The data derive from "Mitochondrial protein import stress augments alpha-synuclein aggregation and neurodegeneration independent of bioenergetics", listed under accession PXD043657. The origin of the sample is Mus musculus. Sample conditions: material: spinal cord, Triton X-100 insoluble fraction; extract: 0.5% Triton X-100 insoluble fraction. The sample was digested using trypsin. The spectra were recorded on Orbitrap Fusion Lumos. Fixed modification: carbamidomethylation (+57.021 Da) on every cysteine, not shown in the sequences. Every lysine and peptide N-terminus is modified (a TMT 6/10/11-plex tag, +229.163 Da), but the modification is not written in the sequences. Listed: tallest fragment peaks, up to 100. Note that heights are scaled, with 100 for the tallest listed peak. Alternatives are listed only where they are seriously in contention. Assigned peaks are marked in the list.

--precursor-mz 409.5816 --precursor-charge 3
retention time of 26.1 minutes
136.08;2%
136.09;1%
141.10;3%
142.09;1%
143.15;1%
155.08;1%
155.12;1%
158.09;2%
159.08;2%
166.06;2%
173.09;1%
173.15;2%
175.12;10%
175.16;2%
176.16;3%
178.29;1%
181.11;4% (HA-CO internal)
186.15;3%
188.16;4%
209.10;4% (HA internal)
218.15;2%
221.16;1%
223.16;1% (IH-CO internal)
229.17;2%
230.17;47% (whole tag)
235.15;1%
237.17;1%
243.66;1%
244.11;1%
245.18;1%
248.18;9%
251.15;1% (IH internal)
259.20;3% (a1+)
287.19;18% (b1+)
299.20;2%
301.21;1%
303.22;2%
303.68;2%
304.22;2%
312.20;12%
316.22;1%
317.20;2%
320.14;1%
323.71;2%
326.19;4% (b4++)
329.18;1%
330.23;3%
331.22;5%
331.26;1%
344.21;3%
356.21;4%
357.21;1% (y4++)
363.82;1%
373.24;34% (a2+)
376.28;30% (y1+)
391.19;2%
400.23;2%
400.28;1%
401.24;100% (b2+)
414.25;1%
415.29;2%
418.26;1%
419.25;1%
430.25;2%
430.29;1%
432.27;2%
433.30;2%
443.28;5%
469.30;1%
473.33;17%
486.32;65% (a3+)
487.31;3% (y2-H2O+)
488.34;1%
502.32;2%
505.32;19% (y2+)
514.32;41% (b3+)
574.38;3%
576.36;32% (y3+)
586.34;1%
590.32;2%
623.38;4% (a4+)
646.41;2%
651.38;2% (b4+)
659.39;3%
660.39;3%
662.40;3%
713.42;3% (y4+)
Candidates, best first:
  GNIHAEK - very high, 99%
Modified residues: only the fixed ones
Molecular formula: C48[13C]8H93N13[15N]2O15
Calculated monoisotopic mass: 1225.7185 Da
Intensity explained: 71%
Backbone bonds with an ion: 6 of 6
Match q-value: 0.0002
Neutral mass: 1225.723 Da
Residues whose order the peaks leave open: none